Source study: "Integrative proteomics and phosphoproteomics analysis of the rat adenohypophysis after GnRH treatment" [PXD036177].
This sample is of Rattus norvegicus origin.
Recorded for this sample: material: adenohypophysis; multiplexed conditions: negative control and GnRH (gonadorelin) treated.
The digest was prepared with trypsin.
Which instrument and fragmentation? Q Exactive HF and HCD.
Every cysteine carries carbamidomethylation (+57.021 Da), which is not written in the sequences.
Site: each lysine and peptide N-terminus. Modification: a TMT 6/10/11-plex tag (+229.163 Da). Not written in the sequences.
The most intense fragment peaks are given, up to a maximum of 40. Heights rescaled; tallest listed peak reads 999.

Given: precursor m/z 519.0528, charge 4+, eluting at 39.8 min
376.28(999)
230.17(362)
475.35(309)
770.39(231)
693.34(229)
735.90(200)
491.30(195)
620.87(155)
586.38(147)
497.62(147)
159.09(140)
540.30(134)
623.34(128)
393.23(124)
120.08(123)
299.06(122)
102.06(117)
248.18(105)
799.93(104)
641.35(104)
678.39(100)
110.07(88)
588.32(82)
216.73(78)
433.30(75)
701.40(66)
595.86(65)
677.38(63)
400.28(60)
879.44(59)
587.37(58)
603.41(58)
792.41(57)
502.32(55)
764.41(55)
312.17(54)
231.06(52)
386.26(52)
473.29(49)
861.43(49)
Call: YFTELKDDQVK (99%)
PTMs: only the fixed ones
Mass error: +2.8 ppm
Bonds covered: 10 of 10
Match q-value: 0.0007
Protein: Hexokinase-1 (Hk1, P05708)
Location: 10-20
Protein's organism: Rattus norvegicus
Observed mass: 2072.182 Da
Specificity: one end was not made by the enzyme
Order not fixed by the main ion series: none
Assigned peaks:
- 376.28: y1
- 475.35: y2
- 603.41: y3
- 595.86: y6++
- 393.23: b1
- 540.30: b2
- 641.35: b3
- 770.39: b4
- 620.87: b6++
- 678.39: b7++
- 735.90: b8++
- 799.93: b9++
- 586.38: y3-NH3
- 701.40: y4-NH3
- 623.34: b3-H2O
- 231.06: int DD
- 473.29: int KD
- 588.32: int KDD
- 102.06: imm. E
- 120.08: imm. F
- 230.17: cleaved tag